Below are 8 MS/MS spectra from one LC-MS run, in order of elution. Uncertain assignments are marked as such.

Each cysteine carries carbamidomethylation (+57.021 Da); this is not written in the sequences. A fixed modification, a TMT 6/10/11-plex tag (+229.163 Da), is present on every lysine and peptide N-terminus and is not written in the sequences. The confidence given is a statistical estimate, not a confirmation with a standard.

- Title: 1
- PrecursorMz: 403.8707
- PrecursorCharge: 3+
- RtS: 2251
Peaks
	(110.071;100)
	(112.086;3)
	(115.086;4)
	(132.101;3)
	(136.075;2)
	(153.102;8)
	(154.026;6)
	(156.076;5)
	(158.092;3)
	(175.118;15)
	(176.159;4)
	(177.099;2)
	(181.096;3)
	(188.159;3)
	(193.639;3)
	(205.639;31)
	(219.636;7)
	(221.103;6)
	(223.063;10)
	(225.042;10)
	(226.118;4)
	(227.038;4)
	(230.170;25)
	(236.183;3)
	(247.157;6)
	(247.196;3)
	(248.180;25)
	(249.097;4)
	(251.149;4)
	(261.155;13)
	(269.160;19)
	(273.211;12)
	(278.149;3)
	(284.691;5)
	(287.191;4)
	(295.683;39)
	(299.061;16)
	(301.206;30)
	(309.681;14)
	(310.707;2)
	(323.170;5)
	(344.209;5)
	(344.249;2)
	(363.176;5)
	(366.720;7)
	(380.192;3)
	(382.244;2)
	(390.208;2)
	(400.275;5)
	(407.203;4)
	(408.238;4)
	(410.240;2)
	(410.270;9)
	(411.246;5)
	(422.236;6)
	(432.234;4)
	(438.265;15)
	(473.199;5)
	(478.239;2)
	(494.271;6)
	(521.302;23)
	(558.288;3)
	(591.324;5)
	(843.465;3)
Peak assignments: 110.071 = imm H | 230.170 = intact tag | 521.302 = b_3 | 175.118 = y_1 | 408.238 = y_3-17 | 287.191 = b_1 | 158.092 = y_1-17 | 112.086 = imm R-17
Candidates:
* GFSPS(+79.97)HLR (likely, 80%)

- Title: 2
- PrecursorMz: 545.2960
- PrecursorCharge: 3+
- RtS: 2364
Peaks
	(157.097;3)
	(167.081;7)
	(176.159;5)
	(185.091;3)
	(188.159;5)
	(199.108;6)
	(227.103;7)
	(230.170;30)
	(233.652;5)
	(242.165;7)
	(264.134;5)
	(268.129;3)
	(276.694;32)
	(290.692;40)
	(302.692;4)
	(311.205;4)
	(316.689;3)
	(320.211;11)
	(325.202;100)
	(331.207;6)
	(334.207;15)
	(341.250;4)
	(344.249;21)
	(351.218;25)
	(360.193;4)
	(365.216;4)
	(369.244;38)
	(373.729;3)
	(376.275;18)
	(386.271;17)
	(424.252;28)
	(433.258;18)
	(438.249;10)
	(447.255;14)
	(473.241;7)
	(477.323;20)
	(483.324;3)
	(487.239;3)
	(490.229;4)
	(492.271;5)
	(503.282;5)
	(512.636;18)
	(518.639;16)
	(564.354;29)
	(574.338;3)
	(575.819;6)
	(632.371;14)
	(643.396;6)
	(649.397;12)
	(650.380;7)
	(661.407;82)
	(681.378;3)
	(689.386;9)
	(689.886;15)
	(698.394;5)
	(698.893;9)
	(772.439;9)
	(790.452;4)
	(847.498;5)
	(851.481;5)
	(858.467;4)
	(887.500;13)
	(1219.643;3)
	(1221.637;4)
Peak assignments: 325.202 = b_4-98^2 | 661.407 = y_4 | 290.692 = b_3^2 | 230.170 = intact tag | 564.354 = y_3 | 477.323 = y_2 | 512.636 = p-98^3 | 376.275 = y_1 | 386.271 = b_1 | 887.500 = y_6 | 649.397 = b_4-98 | 438.249 = b_6-98^2 | 772.439 = y_5-18 | 242.165 = b_2^2 | 227.103 = internal-PE | 167.081 = internal-PS-18 | 575.819 = y_9-98^2 | 331.207 = y_4^2 | 199.108 = internal-PE-28 | 643.396 = y_4-18 | 233.652 = b_2-17^2 | 790.452 = y_5 | 373.729 = b_5-98^2 | 483.324 = b_2 | 185.091 = internal-PS | 157.097 = internal-PS-28 | 487.239 = b_6^2
Candidates:
* RPPS(+79.97)PEPSTK (confident, 99%)
PTMs: phosphorylation on S4; Backbone bonds with an ion: 9 of 9; Protein's organism: Homo sapiens

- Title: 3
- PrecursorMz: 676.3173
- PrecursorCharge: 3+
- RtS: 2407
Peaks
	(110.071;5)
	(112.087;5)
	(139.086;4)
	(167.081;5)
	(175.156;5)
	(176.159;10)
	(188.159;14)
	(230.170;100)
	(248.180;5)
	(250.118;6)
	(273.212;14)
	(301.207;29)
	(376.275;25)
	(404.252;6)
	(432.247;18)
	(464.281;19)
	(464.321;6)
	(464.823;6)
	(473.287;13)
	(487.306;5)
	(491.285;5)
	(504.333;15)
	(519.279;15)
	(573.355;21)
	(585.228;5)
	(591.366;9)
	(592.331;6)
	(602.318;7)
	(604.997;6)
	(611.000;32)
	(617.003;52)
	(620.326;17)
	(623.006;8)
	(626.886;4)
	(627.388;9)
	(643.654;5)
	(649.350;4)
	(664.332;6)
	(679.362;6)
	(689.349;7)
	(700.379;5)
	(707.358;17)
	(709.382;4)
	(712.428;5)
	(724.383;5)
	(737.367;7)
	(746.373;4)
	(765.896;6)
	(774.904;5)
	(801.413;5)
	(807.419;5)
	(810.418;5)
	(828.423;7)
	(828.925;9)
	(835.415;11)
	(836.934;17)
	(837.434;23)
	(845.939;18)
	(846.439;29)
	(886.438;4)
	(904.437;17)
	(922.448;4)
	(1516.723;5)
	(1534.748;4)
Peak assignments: 230.170 = intact tag | 301.207 = b_1 | 376.275 = y_1 | 573.355 = y_3-18 | 464.281 = y_6-98^2 | 432.247 = b_2 | 620.326 = b_4 | 707.358 = b_5 | 904.437 = b_7-98 | 519.279 = b_3 | 504.333 = y_2 | 273.212 = a_1 | 835.415 = b_6 | 591.366 = y_3 | 689.349 = b_5-18 | 602.318 = b_4-18 | 592.331 = a_4 | 404.252 = a_2 | 679.362 = a_5 | 491.285 = a_3 | 112.087 = imm R-17 | 807.419 = a_6 | 487.306 = y_2-17 | 643.654 = p-98^3
Candidates:
* AMSTSQS(+79.97)PT(+79.97)RSQK (likely, 65%)
* AMSTSQS(+79.97)PTRS(+79.97)QK (unlikely, 30%)
Protein's organism: Homo sapiens

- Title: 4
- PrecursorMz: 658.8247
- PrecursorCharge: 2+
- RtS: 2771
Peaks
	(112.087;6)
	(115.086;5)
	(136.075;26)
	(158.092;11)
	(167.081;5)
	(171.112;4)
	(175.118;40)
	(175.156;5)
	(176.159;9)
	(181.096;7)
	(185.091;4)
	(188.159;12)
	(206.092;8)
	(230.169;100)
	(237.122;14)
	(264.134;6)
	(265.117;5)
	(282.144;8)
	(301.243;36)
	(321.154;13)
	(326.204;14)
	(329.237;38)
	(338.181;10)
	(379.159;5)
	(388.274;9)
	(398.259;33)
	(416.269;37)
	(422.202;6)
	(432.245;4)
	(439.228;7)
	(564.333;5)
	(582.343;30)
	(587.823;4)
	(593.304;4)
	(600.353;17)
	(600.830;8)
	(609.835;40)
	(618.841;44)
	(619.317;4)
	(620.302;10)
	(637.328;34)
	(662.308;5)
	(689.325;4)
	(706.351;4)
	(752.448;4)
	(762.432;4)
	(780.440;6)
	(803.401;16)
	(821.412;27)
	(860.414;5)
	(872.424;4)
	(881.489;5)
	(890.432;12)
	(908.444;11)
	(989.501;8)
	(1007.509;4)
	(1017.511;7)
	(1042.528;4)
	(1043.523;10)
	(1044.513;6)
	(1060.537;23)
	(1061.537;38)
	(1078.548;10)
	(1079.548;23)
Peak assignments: 230.169 = intact tag | 175.118 = y_1 | 609.835 = p-98^2 | 329.237 = b_1 | 416.269 = b_2 | 301.243 = a_1 | 637.328 = y_5 | 398.259 = b_2-18 | 582.343 = b_4-98 | 136.075 = imm Y | 803.401 = y_7-98 | 237.122 = internal-TY-28 | 321.154 = y_2-17 | 890.432 = y_8-98 | 158.092 = y_1-17 | 338.181 = y_2 | 620.302 = y_5-17 | 388.274 = a_2 | 439.228 = y_3 | 780.440 = b_6-98 | 112.087 = imm R-17 | 422.202 = y_3-17 | 881.489 = b_7-98 | 167.081 = internal-SP-18 | 860.414 = b_6-18 | 265.117 = internal-TY | 662.308 = b_4-18 | 185.091 = internal-SP | 706.351 = y_6-98 | 619.317 = y_5-18
Candidates:
* VSPS(+79.97)PTTYR (possible, 60%)
* VS(+79.97)PSPTTYR (unlikely, 35%)
Protein's organism: Homo sapiens

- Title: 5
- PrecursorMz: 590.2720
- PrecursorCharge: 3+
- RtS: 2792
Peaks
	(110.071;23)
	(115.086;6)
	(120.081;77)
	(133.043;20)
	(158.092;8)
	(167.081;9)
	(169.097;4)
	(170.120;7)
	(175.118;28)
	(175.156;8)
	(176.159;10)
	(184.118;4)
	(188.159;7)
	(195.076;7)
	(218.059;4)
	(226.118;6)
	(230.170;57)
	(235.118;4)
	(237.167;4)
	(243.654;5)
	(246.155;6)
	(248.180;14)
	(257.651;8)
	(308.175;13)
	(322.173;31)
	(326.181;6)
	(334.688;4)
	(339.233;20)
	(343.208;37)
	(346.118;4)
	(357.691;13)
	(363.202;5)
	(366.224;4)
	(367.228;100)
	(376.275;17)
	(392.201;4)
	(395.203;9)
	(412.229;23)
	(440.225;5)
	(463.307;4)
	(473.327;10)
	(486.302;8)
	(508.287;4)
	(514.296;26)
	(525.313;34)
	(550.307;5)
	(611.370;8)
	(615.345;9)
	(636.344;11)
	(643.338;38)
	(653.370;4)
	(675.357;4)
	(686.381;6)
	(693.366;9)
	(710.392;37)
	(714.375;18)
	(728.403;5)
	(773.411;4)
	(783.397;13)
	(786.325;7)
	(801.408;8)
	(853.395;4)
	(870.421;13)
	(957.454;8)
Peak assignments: 367.228 = b_1 | 120.081 = imm F | 230.170 = intact tag | 643.338 = b_3 | 343.208 = y_3 | 710.392 = y_7-98 | 525.313 = y_5-98 | 322.173 = b_3^2 | 175.118 = y_1 | 514.296 = b_2 | 412.229 = y_4-98 | 110.071 = imm H | 339.233 = a_1 | 133.043 = imm C(cam) | 714.375 = b_4 | 870.421 = y_8-98 | 783.397 = b_5-18 | 357.691 = b_4^2 | 615.345 = a_3 | 957.454 = y_9-98 | 158.092 = y_1-17 | 801.408 = b_5 | 257.651 = b_2^2 | 486.302 = a_2 | 246.155 = y_2 | 326.181 = y_3-17 | 686.381 = a_4 | 392.201 = b_5-18^2 | 653.370 = y_6-98 | 218.059 = internal-CG | 773.411 = a_5 | 169.097 = internal-PA | 184.118 = b_1^2 | 346.118 = internal-CGQ
Candidates:
* HFEASCGQLS(+79.97)PAR (confident, 99%)
PTMs: phosphorylation on S10; Backbone bonds with an ion: 8 of 12; Protein's organism: Homo sapiens

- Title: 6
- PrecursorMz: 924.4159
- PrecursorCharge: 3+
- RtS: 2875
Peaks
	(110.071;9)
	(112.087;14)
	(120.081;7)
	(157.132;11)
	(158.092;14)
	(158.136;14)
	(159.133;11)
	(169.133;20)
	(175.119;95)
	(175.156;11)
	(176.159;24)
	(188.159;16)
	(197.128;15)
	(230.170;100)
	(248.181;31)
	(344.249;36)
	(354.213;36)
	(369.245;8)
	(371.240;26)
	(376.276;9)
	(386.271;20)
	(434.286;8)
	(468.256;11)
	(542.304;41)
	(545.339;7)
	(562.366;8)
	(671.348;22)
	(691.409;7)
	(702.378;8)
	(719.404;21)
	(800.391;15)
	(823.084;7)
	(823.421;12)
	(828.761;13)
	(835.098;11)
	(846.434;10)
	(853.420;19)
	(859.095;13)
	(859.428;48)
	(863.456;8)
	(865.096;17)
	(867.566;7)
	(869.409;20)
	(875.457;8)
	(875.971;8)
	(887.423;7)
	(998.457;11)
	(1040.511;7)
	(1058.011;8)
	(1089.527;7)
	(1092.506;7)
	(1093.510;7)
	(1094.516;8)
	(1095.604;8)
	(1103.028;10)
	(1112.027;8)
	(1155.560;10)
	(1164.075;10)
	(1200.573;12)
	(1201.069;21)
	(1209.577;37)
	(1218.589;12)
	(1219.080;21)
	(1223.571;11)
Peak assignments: 230.170 = intact tag | 175.119 = y_1 | 542.304 = y_5 | 354.213 = y_3-17 | 371.240 = y_3 | 671.348 = y_6 | 719.404 = b_4 | 386.271 = b_1 | 869.409 = y_8-98 | 800.391 = y_7 | 158.092 = y_1-17 | 112.087 = imm R-17 | 468.256 = y_4-17 | 998.457 = y_9-98 | 846.434 = b_6-17 | 562.366 = a_3 | 702.378 = b_4-17 | 863.456 = b_6 | 1094.516 = b_8-98 2nd isotope | 1093.510 = b_8-98 isotope | 691.409 = a_4 | 120.081 = imm F | 1092.506 = b_8-98
Candidates:
* RGFEGSCS(+79.97)QKES(+79.97)EEGNPVR (probable, 95%)
PTMs: phosphorylation on S8 and phosphorylation on S12; Backbone bonds with an ion: 8 of 18; Protein's organism: Homo sapiens

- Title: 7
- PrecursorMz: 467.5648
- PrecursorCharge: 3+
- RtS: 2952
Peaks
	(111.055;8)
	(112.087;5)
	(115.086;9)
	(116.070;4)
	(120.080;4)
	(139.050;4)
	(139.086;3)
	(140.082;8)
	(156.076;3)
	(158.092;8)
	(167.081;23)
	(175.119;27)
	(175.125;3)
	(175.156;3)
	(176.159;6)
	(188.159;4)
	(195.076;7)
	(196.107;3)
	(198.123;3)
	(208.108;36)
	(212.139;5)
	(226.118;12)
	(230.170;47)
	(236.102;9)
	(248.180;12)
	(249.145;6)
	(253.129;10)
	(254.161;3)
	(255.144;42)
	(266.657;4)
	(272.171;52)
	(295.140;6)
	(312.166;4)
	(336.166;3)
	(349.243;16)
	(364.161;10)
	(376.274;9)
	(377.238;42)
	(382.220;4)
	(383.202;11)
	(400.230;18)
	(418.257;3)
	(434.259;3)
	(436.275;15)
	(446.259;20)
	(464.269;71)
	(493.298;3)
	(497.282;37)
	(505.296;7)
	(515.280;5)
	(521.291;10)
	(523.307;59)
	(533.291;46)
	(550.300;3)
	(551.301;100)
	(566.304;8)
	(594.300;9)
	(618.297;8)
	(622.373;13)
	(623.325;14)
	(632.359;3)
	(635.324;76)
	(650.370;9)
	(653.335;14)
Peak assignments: 551.301 = b_3 | 464.269 = b_2 | 523.307 = a_3 | 272.171 = y_2 | 230.170 = intact tag | 533.291 = b_3-18 | 377.238 = b_1 | 255.144 = y_2-17 | 497.282 = y_4 | 175.119 = y_1 | 446.259 = b_2-18 | 400.230 = y_3 | 349.243 = a_1 | 436.275 = a_2 | 653.335 = y_6-98 | 622.373 = a_4 | 226.118 = internal-PQ | 383.202 = y_3-17 | 650.370 = b_4 | 566.304 = y_5-98 | 158.092 = y_1-17 | 249.145 = y_4^2 | 112.087 = imm R-17 | 120.080 = imm F | 382.220 = y_3-18 | 254.161 = y_2-18 | 198.123 = internal-PQ-28 | 632.359 = b_4-18
Candidates:
* FSSVSS(+79.97)PQPR (probable, 90%)
* FSSVS(+79.97)SPQPR (unlikely, 5%)
PTMs: phosphorylation on S6; Backbone bonds with an ion: 8 of 9; Protein's organism: Homo sapiens

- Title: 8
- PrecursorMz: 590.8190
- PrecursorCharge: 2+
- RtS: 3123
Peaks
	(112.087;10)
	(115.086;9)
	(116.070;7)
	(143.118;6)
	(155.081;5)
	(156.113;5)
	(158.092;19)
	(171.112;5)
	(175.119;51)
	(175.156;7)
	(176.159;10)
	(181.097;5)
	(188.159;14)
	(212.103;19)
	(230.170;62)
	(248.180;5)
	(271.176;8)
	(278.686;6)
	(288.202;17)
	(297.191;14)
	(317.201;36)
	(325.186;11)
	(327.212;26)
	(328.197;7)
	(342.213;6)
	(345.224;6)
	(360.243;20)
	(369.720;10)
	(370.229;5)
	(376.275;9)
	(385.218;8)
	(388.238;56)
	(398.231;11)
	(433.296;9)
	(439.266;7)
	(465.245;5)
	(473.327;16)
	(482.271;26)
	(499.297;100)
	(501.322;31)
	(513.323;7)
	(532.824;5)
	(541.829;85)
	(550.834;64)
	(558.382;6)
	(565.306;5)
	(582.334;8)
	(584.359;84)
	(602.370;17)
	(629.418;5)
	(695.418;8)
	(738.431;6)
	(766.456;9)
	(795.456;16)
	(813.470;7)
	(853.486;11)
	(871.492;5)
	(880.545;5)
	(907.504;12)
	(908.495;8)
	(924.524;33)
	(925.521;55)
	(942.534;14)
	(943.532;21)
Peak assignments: 499.297 = y_5 | 541.829 = p-98^2 | 584.359 = b_4-98 | 230.170 = intact tag | 388.238 = b_2 | 175.119 = y_1 | 317.201 = b_1 | 501.322 = b_3 | 482.271 = y_5-17 | 327.212 = y_3-18 | 360.243 = a_2 | 158.092 = y_1-17 | 212.103 = internal-PGG | 288.202 = y_2 | 473.327 = a_3 | 795.456 = b_7-98 | 325.186 = internal-PGGL | 112.087 = imm R-17 | 766.456 = y_8-98 | 695.418 = y_7-98 | 271.176 = y_2-17 | 385.218 = y_4-17 | 582.334 = y_6-98 | 328.197 = y_3-17 | 738.431 = b_6-98 | 143.118 = internal-GL-28 | 345.224 = y_3 | 155.081 = internal-PG | 370.229 = b_2-18 | 171.112 = internal-GL
Candidates:
* SAIT(+79.97)PGGLR (confident, 99%)
PTMs: phosphorylation on T4; Backbone bonds with an ion: 7 of 8; Protein's organism: Homo sapiens

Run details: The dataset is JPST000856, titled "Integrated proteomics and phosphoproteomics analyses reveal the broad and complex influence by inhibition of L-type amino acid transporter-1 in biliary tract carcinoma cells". Species sampled: Homo sapiens. Four biliary tract cancer cell lines were treated with the LAT1-specific inhibitor JPH203 to examine changes in protein expression and phosphorylation signalling. Treated and control samples of each cell line were labelled with tandem mass tags and analysed as whole proteome and as IMAC-enriched phosphoproteome, each labelled set split into several fractions. Experimental condition: strain: KKU-213; material: biliary tract cancer cells; extract: IMAC phosphopeptide enrichment. Digest: trypsin. Acquisition instrument: Q Exactive.